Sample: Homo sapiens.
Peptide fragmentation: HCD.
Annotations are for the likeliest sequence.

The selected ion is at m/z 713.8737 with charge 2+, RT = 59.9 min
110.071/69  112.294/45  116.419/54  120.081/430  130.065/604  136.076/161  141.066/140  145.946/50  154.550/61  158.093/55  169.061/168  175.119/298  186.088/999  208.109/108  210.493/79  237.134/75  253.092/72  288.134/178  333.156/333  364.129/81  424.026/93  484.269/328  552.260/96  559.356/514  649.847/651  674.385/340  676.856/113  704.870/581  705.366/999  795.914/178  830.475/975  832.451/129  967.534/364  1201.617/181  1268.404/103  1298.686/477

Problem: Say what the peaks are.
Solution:
* 175.119 = y1
* 559.356 = y5
* 674.385 = y6
* 830.475 = y8
* 967.534 = y9
* 484.269 = y9++
* 1298.686 = y12
* 649.847 = y12++
* 158.093 = y1-NH3
* 208.109 = b2-H2O
* 704.870 = parent-H2O++
* 705.366 = parent-NH3++
* 110.071 = imm H
* 120.081 = imm F

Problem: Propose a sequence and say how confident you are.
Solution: QPSFHGVDLSALR [high, 99%]

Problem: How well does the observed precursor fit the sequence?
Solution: Calculated m/z 713.8755 implies an error of -2.5 ppm.

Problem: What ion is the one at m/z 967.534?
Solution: The peak at m/z 967.534 is y9: the last 9 residues (HGVDLSALR), charge 1+.

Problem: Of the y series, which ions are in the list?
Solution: y1, y5, y6, y8, y9 and y12.